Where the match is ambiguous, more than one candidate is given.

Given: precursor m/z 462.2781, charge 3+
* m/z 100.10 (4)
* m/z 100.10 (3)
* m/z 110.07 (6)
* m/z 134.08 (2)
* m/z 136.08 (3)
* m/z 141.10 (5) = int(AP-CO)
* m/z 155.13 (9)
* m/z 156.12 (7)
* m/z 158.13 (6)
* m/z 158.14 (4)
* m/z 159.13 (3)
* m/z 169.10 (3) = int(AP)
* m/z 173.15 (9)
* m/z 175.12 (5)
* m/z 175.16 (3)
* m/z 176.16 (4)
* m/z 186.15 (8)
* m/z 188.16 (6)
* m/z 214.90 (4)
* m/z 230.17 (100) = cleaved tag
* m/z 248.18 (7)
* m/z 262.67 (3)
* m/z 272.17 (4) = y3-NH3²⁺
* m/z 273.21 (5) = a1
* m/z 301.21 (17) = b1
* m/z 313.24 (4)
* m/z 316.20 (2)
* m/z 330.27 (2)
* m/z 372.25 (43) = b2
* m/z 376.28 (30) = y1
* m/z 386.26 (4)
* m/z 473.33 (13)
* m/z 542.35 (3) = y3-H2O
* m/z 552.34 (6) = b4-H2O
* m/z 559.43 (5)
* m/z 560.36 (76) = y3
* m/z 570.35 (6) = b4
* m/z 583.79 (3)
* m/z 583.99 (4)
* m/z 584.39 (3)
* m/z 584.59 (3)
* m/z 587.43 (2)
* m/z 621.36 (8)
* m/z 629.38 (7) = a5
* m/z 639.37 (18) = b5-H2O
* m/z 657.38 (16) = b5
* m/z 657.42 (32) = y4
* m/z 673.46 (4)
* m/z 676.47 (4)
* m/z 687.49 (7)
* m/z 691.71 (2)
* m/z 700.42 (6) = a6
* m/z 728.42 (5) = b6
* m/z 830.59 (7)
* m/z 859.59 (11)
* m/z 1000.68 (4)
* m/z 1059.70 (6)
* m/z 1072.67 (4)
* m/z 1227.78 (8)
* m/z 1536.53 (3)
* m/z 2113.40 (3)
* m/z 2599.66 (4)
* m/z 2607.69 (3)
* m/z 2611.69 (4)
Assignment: (tmt)-AAPTSAPPSK(tmt)
Estimated confidence: near certain
PTMs: a TMT 6/10/11-plex tag on the N-terminus and a TMT 6/10/11-plex tag on K10
Theoretical neutral mass: 1383.8128 Da
Mass error: -0.2 ppm
Bond coverage: 7 of 9
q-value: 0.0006
Protein: Protein Red (IK, Q13123)
Residues: 45-54
Protein's organism: Homo sapiens
Precursor neutral mass: 1383.812 Da
Stretches of unproven order: P3-T4, P8-S9

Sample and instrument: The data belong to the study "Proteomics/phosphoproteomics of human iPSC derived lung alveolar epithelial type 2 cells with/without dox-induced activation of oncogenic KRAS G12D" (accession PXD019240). The sample material stems from Homo sapiens. Sample details: strain: iPSC line with NKX2-1 GFP and SFTPC tdTomato reporters; material: iPSC-derived alveolar epithelial type 2 cells; genotype: doxycycline-inducible KRAS G12D in AAVS1; extract: whole proteome; tmt mix: doxycycline vs vehicle. Proteins were digested with trypsin. Tandem mass spectra were obtained on Q Exactive HF-X. Fragment peaks have been charge-reduced to 1+ wherever their charge could be determined.